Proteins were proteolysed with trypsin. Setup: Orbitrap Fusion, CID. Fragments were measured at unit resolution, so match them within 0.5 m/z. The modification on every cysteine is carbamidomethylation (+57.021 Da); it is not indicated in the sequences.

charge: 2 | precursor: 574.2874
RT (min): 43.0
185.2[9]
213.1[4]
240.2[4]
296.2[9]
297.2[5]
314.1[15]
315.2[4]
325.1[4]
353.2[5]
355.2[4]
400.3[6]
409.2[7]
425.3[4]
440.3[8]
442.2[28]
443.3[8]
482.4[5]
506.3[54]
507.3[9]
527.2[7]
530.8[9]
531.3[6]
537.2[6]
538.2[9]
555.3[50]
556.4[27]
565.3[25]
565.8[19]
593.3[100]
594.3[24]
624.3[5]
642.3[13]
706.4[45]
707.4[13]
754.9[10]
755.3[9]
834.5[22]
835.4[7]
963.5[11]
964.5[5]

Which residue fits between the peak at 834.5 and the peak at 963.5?
The step is 129.0; glutamate (E) has residue mass 129.0 and matches it.

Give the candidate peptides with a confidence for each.
1) SPEQISPYAR	99%

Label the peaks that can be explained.
409.2,y(3)
506.3,y(4)
593.3,y(5)
706.4,y(6)
834.5,y(7)
963.5,y(8)
482.4,y(8)(2+)
530.8,y(9)(2+)
185.2,b(2)
314.1,b(3)
442.2,b(4)
555.3,b(5)
642.3,b(6)
296.2,b(3)-H2O
425.3,b(4)-NH3
537.2,b(5)-H2O
538.2,b(5)-NH3
624.3,b(6)-H2O
527.2,a(5)
565.3,precursor-H2O(2+)
443.3,b(4) M+1
507.3,y(4) M+1
594.3,y(5) M+1
707.4,y(6) M+1
835.4,y(7) M+1
964.5,y(8) M+1

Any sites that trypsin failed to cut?
No, none.